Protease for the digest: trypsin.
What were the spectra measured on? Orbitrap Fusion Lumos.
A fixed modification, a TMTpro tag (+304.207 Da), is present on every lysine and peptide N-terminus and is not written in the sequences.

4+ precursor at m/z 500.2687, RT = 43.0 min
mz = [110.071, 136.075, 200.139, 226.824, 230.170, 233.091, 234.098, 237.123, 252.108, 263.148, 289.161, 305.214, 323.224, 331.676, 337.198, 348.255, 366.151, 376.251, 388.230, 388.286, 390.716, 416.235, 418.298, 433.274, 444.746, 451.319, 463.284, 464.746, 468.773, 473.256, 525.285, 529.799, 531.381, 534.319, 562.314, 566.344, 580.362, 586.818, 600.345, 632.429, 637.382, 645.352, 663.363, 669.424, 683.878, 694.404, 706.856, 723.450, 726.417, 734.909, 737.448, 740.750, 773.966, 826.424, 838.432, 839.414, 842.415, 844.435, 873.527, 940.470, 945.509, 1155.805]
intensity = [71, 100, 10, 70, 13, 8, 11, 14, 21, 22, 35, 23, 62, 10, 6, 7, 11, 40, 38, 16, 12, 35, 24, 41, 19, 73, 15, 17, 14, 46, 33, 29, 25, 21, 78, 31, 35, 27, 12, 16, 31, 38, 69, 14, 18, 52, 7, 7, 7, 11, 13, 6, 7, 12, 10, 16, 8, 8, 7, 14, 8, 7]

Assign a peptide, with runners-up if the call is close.
AGETYNIGGHNEK - very strong

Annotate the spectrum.
110.071 (H immonium) | 136.075 (Y immonium) | 252.108 (internal HN) | 305.214 (whole tag) | 348.255 (a1) | 366.151 (internal GGHN) | 376.251 (b1) | 416.235 (y4²⁺) | 433.274 (b2) | 444.746 (y5²⁺) | 451.319 (y1) | 464.746 (y6-NH3²⁺) | 473.256 (y6²⁺) | 529.799 (y7²⁺) | 534.319 (a3) | 562.314 (b3) | 580.362 (y2) | 586.818 (y8²⁺) | 645.352 (b4-H2O) | 663.363 (b4) | 694.404 (y3) | 826.424 (b5) | 940.470 (b6) | 945.509 (y6)

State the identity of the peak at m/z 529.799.
At m/z 529.799 the ion is y7²⁺, which denotes the last 7 residues (IGGHNEK), charge 2+.

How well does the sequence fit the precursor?
Theoretical m/z = 500.2689, thus error = -0.3 ppm.

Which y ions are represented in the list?
y1, y2, y3, y4, y5, y6, y7 and y8.